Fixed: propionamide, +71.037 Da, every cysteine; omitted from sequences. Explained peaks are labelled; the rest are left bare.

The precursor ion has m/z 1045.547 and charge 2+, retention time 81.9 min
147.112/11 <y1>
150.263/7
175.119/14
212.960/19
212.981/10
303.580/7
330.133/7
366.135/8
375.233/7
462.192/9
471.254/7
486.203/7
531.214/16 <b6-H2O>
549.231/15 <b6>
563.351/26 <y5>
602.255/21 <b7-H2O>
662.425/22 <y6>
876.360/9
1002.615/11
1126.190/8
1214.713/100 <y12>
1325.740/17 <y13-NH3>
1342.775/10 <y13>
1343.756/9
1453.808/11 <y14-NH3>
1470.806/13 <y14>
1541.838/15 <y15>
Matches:
1. GDFGTAAQQPDGLAVVGVFLK - 0.90
Mods: none | Share of listed intensity explained: 67% | Cleavages seen: 7 of 20 | Protein match: Carbonic anhydrase 2 (CA2, P00921) | Residues: 128-148 | Specificity: one end was not made by the enzyme

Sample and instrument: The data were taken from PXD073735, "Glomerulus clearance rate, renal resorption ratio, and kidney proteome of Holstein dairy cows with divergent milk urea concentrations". The specimen is from Bos taurus. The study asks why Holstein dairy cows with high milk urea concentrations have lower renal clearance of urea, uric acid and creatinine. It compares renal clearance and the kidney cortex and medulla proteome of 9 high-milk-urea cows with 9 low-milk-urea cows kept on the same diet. Conditions of this sample: strain: German Holstein; material: kidney cortex and medulla; medium: total mixed ration, 15% crude protein. Proteins were digested with trypsin. The experiment used Q Exactive HF as its mass spectrometer.